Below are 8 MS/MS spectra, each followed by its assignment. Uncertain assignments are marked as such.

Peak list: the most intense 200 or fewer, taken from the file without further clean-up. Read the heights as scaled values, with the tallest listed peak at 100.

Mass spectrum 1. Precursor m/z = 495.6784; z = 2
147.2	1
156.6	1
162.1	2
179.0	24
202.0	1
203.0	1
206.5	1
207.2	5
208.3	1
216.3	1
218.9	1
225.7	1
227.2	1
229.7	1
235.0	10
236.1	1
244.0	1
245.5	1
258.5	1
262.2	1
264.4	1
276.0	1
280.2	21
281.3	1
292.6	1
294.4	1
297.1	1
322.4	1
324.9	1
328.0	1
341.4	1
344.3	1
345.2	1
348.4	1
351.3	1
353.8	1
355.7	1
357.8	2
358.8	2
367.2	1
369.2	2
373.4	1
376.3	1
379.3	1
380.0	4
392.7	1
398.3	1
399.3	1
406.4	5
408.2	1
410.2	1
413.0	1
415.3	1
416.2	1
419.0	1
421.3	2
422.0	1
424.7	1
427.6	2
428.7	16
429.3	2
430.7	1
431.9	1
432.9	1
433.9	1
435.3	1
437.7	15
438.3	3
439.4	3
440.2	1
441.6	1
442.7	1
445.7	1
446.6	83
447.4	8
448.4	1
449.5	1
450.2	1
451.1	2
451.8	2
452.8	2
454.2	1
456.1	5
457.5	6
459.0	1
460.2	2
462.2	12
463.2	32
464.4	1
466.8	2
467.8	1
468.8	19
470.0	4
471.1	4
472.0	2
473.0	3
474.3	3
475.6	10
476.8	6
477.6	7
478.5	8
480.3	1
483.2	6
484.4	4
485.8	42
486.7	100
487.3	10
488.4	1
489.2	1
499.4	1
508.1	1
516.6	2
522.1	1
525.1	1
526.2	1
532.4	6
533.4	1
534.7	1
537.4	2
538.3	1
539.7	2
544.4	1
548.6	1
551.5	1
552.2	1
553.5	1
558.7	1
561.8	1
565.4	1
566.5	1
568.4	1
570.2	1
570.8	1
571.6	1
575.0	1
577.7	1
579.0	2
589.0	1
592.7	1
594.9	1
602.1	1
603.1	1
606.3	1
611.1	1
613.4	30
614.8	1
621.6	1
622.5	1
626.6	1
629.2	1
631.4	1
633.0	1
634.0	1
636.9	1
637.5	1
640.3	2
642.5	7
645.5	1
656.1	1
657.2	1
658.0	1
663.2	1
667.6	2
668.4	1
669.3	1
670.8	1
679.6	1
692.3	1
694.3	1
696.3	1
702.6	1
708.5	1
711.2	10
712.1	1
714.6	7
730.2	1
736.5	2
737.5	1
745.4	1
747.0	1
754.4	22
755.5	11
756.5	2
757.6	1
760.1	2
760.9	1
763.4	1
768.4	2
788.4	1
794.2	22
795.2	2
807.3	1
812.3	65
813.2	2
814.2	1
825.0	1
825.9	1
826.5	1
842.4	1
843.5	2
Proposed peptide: RS[Phospho]NSWTC[Carbamidomethyl]
Conf.: 0.50
Could also be: RSNS[Phospho]WTC[Carbamidomethyl] (0.45)
Peak assignments (top candidate):
y1 179.0
y2 280.2
b3 438.3
p-H3PO4++ 446.6
p-H2O++ 486.7
b5-H3PO4 613.4
b5 711.2
b5 isotope 712.1
b6-H2O 794.2
b6-H2O isotope 795.2
b6 812.3
b6 isotope 813.2

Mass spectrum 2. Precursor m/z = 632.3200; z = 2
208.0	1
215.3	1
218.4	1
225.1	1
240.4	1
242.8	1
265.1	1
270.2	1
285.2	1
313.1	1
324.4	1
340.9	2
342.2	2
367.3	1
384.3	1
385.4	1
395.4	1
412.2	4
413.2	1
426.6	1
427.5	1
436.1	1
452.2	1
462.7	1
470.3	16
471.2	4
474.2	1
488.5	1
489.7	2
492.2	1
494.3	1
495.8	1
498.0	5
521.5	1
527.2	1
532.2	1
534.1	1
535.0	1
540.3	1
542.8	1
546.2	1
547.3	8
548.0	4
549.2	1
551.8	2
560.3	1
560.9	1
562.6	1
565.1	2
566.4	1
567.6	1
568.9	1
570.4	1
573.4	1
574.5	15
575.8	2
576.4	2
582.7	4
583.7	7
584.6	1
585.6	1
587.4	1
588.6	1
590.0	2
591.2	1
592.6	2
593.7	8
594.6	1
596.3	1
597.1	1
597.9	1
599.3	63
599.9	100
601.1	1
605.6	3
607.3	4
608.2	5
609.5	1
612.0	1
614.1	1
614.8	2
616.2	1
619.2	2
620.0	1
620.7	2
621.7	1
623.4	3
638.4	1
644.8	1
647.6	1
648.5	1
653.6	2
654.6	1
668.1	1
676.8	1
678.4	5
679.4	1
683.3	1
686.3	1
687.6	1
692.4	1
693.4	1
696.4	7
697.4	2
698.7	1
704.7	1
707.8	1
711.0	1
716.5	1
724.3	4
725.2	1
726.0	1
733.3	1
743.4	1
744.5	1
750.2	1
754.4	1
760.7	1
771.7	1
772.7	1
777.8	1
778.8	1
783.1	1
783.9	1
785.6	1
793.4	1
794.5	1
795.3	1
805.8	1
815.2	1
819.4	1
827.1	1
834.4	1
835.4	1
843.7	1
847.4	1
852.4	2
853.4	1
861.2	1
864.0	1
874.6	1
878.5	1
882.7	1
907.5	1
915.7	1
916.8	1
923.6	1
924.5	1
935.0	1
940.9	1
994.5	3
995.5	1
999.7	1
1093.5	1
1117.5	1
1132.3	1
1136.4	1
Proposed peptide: AVVAAKSS[Phospho]PPEK
Conf.: 0.90
Could also be: AVVAAKS[Phospho]SPPEK (0.10)
Mass error: -1.4 ppm
Cleavages seen: 5 of 11
Order taken from the database: A1-V2, S7-S8, P9-K12
Peak assignments (top candidate):
b5 412.2
b5 isotope 413.2
y4 470.3
y4 isotope 471.2
y9++ 498.0
y10++ 547.3
y11-H3PO4++ 548.0
p-H2O++ 623.4
b8-H3PO4 696.4
b8-H3PO4 isotope 697.4
y6 724.3
y6 isotope 725.2
y7 852.4
y7 isotope 853.4
y9 994.5

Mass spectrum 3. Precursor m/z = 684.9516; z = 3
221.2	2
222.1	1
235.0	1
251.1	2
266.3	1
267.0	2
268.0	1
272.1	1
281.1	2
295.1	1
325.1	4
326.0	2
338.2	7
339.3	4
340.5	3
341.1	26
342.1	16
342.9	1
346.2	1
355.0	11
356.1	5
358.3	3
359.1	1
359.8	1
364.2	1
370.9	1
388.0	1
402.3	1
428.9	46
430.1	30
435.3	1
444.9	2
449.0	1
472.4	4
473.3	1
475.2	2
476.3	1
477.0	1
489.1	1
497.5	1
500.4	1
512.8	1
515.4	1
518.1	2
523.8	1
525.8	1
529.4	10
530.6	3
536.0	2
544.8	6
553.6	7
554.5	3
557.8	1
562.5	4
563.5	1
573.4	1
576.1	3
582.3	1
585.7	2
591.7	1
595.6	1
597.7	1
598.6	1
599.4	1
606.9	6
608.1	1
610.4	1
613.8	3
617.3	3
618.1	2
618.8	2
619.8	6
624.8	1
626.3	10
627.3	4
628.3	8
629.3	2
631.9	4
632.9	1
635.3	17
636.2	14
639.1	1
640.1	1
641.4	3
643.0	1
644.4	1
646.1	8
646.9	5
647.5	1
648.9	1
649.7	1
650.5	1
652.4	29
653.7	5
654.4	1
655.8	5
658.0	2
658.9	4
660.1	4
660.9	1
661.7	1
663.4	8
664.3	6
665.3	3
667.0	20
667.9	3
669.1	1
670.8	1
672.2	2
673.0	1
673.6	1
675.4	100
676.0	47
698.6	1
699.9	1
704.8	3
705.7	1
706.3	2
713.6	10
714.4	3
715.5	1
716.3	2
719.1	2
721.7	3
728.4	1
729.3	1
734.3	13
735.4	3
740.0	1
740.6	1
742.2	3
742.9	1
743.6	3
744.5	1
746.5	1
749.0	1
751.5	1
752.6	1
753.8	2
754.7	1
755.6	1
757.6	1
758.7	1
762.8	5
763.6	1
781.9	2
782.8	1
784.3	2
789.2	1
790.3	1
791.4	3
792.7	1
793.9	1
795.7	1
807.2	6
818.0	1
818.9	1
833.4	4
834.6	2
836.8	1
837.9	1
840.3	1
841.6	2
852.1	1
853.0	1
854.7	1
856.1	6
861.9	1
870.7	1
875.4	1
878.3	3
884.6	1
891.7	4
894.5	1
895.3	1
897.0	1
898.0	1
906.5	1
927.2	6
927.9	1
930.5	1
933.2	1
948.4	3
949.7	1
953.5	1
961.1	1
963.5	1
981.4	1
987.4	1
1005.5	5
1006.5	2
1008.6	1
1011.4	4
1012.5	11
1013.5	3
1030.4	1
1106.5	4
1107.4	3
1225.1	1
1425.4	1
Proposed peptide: AEAAGERS[Phospho]NT[Phospho]YDVGPVTR
Conf.: 0.65
Could also be: AEAAGERS[Phospho]NTY[Phospho]DVGPVTR (0.15); AEAAGERSNT[Phospho]Y[Phospho]DVGPVTR (0.15)
Peak assignments (top candidate):
y4 472.4
y4 isotope 473.3
y5 529.4
y5 isotope 530.6
b11-H3PO4++ 606.9
y6 628.3
y6 isotope 629.3
p-H3PO4+++ 652.4
y11-H2O++ 676.0
b12++ 713.6
y7 743.6
y7 isotope 744.5
y14++ 856.1
y16++ 927.2

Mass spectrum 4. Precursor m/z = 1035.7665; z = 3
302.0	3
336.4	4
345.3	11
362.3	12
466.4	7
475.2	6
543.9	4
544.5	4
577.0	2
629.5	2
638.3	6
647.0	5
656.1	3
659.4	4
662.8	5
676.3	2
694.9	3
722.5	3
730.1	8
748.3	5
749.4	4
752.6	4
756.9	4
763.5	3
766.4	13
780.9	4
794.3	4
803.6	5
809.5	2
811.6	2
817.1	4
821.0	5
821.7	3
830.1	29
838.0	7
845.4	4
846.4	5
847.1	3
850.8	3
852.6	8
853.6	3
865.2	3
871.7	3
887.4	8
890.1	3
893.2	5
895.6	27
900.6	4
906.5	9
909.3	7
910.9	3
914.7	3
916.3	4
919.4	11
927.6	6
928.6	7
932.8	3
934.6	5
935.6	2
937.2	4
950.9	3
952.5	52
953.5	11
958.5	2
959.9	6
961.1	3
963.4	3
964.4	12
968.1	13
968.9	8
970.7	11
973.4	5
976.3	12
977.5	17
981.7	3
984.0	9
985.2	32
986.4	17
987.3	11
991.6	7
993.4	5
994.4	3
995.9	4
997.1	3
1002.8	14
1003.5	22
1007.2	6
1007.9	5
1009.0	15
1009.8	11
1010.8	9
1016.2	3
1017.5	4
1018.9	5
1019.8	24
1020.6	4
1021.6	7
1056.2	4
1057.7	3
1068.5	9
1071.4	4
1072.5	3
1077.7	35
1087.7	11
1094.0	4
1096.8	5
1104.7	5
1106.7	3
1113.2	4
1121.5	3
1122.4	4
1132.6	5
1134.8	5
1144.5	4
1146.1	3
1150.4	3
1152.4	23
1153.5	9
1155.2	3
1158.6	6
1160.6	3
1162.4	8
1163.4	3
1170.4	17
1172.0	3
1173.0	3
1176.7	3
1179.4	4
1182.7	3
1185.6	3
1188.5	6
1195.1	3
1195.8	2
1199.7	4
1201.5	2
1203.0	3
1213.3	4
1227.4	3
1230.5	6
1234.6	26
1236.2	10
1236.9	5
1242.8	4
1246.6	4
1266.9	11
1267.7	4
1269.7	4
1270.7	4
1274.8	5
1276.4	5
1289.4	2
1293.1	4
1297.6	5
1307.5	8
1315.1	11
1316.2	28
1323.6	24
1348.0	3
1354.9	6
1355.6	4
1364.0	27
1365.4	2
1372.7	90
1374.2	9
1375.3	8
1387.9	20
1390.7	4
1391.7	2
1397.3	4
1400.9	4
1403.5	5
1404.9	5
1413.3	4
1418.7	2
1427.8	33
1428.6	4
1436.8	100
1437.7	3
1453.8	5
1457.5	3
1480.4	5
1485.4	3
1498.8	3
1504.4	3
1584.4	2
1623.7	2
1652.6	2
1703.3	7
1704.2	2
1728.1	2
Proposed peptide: DANKDADDQS[Phospho]YAEEASYISGEQYLQSK
Conf.: 0.90
Could also be: DANKDADDQSYAEEAS[Phospho]YISGEQYLQSK (0.10)
Mass error: +0.2 ppm
Cleavages seen: 10 of 26
Order taken from the database: D1-D8, S10-Y17, I18-S19, S26-K27
Peak assignments (top candidate):
y3-NH3 345.3
y3 362.3
y4 475.2
y5 638.3
y6 766.4
b8 845.4
y7 895.6
y8 952.5
y8 isotope 953.5
b9 973.4
b17++ 977.5
b18-H3PO4++ 985.2
p-H3PO4+++ 1003.5
b19-H2O++ 1068.5
b19++ 1077.7
b21-H3PO4++ 1121.5
b21++ 1170.4
b22-H3PO4++ 1185.6
b22++ 1234.6
b23++ 1316.2
b24-H3PO4++ 1323.6
b24++ 1372.7
b25-H3PO4++ 1387.9
b25-H2O++ 1427.8
b25++ 1436.8

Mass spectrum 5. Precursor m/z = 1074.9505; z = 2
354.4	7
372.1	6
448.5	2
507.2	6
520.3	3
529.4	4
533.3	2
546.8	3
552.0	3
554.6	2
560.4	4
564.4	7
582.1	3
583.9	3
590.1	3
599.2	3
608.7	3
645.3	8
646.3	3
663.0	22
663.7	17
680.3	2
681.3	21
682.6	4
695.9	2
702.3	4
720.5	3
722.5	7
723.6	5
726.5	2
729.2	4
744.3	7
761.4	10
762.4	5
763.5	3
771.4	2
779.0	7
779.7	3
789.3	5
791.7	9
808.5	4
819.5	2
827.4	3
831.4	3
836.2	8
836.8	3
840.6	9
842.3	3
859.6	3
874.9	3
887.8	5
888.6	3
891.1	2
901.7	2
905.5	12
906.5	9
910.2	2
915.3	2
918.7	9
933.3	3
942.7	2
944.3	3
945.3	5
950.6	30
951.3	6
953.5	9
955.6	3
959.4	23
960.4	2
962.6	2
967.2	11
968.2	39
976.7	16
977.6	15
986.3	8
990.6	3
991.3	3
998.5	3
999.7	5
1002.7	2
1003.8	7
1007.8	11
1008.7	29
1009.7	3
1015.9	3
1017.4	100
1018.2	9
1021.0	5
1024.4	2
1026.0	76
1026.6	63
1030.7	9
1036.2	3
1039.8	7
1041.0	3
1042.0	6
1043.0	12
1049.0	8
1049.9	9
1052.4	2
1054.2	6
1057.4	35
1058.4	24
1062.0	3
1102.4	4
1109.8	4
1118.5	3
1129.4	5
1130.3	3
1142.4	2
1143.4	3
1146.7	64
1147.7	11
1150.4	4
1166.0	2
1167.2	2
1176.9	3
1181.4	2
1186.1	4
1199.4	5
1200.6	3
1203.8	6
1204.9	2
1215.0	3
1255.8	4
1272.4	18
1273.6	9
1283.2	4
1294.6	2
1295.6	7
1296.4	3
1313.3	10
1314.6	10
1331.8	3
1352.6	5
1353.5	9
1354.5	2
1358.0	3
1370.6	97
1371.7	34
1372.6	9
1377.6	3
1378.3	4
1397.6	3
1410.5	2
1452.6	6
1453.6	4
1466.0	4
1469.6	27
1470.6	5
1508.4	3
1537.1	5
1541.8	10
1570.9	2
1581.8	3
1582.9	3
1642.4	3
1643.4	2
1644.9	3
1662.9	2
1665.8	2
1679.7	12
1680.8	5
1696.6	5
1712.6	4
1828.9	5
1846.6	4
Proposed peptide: TNSS[Phospho]PIVGS[Phospho]PVNNNTWSSK
Conf.: 0.70
Could also be: TNS[Phospho]SPIVGS[Phospho]PVNNNTWSSK (0.25)
Peak assignments (top candidate):
b4-H3PO4 372.1
y4 507.2
b6 680.3
b7-H3PO4 681.3
y6 722.5
b7-H2O 761.4
y14++ or y15-H3PO4++ 791.7
a8 808.5
y7 or b8 836.2
y15++ 840.6
b9-H3PO4 905.5
b9-H3PO4 isotope 906.5
y17-H3PO4++ 918.7
y8 950.6
b9-NH3 986.3
p-H3PO4++ 1026.0
y10 1146.7
y10 isotope 1147.7
b11-H2O 1181.4
b11 1199.4
b11 isotope 1200.6
y12-H3PO4 1272.4
b12 or y11 1313.3
y12-H2O 1352.6
y12-NH3 1353.5
y12-NH3 isotope 1354.5
y12 1370.6
b13-NH3 1410.5
y13 1469.6
y13 isotope 1470.6
b14 1541.8
y15-H3PO4 1581.8
y15 1679.7
y15 isotope 1680.8

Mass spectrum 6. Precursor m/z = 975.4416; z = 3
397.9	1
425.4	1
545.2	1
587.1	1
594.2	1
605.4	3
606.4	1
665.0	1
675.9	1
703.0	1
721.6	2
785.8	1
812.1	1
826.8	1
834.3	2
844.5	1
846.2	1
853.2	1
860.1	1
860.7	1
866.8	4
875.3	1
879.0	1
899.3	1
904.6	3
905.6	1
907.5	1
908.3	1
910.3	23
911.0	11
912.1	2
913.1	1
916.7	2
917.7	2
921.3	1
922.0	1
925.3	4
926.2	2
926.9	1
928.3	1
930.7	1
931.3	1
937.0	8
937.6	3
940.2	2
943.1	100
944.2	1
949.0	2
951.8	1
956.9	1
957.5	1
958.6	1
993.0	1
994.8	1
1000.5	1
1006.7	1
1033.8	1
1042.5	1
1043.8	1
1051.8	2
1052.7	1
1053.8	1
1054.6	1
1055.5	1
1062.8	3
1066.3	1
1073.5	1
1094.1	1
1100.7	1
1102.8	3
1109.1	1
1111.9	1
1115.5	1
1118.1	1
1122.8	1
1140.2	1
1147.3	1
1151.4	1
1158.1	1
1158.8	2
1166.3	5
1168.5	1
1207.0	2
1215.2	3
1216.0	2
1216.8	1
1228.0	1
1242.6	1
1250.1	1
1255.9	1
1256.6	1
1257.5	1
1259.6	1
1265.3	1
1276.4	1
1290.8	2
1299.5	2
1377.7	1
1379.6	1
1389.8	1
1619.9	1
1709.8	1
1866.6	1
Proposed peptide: TQS[Phospho]VNDDEEALKWAAIEKLPTYS[Phospho]R
Conf.: 0.45
Could also be: T[Phospho]QSVNDDEEALKWAAIEKLPTYS[Phospho]R (0.20); TQS[Phospho]VNDDEEALKWAAIEKLPT[Phospho]YSR (0.15); T[Phospho]QSVNDDEEALKWAAIEKLPT[Phospho]YSR (0.05)
Peak assignments (top candidate):
y5-H3PO4 605.4
y5-H3PO4 isotope 606.4
p-H3PO4+++ 943.1
b19-H3PO4++ 1062.8
y20-H3PO4++ 1166.3
y20++ 1215.2
y22-H3PO4++ 1299.5

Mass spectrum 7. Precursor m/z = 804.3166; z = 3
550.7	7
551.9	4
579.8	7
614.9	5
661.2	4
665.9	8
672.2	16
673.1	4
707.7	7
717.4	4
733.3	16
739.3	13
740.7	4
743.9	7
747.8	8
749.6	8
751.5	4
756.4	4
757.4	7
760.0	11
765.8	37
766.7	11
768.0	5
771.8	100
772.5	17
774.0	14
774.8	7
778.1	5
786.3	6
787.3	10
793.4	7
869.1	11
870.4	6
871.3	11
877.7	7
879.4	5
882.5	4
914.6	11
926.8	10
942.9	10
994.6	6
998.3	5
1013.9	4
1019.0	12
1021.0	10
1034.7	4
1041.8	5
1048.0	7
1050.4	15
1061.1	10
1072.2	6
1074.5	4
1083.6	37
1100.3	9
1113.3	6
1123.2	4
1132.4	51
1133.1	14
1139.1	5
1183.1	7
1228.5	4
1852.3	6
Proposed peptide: NVTPFIEWLQNAES[Phospho]ES[Phospho]EEE
Conf.: 0.90
Could also be: none
Mass error: -0.5 ppm
Cleavages seen: 7 of 18
Order taken from the database: N1-F5, E7-L9, N11-A12, S14-E18
Peak assignments:
b9++ 550.7
b10++ 614.9
b6 672.2
b6 isotope 673.1
p-H3PO4+++ 771.8
y6 869.1
b15-H3PO4++ 871.3
y7 998.3
b17-H3PO4++ 1019.0
b18-H3PO4++ 1083.6
b9 1100.3
b18++ 1132.4
y9 1183.1
b10 1228.5
y14 1852.3

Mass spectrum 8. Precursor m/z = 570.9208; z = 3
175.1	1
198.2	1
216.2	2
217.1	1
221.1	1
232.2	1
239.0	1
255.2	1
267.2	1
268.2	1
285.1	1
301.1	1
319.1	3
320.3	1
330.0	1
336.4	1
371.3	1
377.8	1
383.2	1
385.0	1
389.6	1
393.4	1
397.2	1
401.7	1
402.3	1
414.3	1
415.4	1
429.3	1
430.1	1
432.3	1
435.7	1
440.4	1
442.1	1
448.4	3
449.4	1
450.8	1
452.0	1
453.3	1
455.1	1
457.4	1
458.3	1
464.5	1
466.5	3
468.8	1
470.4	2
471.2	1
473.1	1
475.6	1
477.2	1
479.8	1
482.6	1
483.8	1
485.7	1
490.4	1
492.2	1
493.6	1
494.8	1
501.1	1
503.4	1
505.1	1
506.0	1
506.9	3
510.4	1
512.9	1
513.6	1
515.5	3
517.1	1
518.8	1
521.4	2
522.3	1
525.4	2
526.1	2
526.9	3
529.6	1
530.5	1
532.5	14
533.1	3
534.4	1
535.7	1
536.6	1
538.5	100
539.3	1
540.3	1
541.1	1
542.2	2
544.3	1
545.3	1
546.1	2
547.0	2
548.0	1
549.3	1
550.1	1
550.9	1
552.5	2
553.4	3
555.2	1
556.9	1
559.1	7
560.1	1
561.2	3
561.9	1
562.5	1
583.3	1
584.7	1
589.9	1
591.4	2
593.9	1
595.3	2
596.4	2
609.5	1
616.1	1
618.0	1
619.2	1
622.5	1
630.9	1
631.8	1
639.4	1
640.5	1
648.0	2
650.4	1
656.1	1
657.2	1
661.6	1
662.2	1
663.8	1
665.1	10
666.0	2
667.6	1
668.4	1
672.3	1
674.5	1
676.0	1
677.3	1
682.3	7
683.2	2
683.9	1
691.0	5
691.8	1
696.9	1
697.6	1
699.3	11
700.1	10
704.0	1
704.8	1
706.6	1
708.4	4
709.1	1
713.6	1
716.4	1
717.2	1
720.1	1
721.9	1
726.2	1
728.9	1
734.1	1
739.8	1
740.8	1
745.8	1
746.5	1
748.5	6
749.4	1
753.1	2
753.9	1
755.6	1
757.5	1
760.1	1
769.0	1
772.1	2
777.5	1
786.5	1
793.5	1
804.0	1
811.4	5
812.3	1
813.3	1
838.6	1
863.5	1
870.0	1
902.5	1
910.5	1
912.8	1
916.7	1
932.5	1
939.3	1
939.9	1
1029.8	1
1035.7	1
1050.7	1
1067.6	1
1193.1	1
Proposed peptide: SKS[Phospho]FNQKESFEGSR
Conf.: 0.90
Could also be: S[Phospho]KSFNQKESFEGSR (0.05)
Mass error: -0.3 ppm
Cleavages seen: 9 of 13
Order taken from the database: N5-Q6, F10-E11, G12-R14
Peak assignments (top candidate):
y3 319.1
b8-H3PO4++ 466.5
y8++ 470.4
b8++ 515.5
y9-H2O++ 525.4
p-H3PO4+++ 538.5
y13+++ 542.2
y10++ 591.4
y5 595.3
b11-H3PO4++ 648.0
y11++ 665.1
y6 682.3
y6 isotope 683.2
y12-H3PO4++ 699.3
y12++ 748.5
y7 811.4
y7 isotope 812.3

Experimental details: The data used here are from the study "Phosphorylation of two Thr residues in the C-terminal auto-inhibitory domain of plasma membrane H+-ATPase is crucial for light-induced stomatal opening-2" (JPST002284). This sample is of Arabidopsis thaliana origin. Proteins were proteolysed with trypsin. Mass spectrometer: LTQ Orbitrap. Low-resolution MS/MS; allow 0.5 m/z on fragment masses.